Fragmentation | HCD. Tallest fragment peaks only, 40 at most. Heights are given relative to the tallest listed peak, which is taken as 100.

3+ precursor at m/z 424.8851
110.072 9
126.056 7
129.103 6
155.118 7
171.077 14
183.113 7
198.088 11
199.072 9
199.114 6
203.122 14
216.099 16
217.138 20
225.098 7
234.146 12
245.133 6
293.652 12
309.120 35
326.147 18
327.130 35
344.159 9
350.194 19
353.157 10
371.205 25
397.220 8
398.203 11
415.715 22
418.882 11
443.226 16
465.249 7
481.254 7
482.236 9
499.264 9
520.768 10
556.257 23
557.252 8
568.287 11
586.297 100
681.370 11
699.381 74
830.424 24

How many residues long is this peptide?
Length: 11 residues.

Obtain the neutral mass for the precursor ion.
Multiplying (m/z − 1.00728) by 3 gives a neutral mass of 1271.633 Da.

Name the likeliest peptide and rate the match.
QSQVMLSQHSK (confidence 0.99)

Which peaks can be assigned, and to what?
y2 (234.146), y3 (371.205), y4 (499.264), y5 (586.297), y5 2+ (293.652), y6 (699.381), y6 2+ (350.194), y7 (830.424), y7 2+ (415.715), y8 2+ (465.249), b2 (216.099), b3 (344.159), b4 (443.226), y1-H2O (129.103), y4-H2O (481.254), y4-NH3 (482.236), y5-H2O (568.287), y6-H2O (681.370), y9-NH3 2+ (520.768), b2-H2O (198.088), b2-NH3 (199.072), b3-H2O (326.147), b3-NH3 (327.130), b5-H2O (556.257), precursor-H2O 3+ (418.882), int. ML-CO (217.138), int. HS (225.098), int. ML (245.133), int. SQH (353.157), immonium H (110.072)

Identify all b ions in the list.
b2, b3 and b4.

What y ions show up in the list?
y2, y3, y4, y5, y6, y7 and y8.

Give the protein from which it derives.
Photoreceptor-specific nuclear receptor (NR2E3, Q9Y5X4), residues 348 to 358.